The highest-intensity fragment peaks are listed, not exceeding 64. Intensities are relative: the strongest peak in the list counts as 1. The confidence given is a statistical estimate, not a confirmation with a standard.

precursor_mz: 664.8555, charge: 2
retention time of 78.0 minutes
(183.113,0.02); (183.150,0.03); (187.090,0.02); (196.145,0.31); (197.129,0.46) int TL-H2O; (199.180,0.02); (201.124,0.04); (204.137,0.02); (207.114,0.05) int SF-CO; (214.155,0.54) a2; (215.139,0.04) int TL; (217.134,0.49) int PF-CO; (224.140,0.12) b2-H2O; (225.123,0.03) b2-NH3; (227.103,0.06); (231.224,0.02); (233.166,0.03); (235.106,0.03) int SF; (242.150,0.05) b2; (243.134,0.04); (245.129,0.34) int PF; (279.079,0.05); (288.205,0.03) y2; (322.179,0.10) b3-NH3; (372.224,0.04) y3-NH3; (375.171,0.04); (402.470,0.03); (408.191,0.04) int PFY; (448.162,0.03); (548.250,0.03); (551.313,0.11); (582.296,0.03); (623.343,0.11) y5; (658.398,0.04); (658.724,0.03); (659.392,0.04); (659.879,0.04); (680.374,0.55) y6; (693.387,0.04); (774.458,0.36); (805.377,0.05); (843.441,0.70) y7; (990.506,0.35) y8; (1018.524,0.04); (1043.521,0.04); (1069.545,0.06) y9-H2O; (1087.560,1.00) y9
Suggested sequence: QLPFYGSFTLR
Confidence: firm, 99%
Mods: none
Molecular formula: C64H93N15O16
Calculated monoisotopic mass: 1327.6925 Da
Share of listed intensity explained: 76%
Bond coverage: 6 of 10
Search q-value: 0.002
Observed mass: 1327.696 Da
Termini: one end was not made by the enzyme
Residues whose order the peaks leave open: Q1-L2, S7-T9, L10-R11

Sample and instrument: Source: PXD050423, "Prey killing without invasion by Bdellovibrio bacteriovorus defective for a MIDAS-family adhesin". Conditions of this sample: organism: Escherichia coli prey with Bdellovibrio bacteriovorus predator; strain: B. bacteriovorus HD100 Δbd0875 on E. coli S17-1; material: empty bdelloplasts enriched by Percoll gradient; genotype: predator deletion of bd0875 (MIDAS adhesin). Proteins were subjected to digestion with trypsin. Mass spectrometer Q Exactive, fragmentation HCD.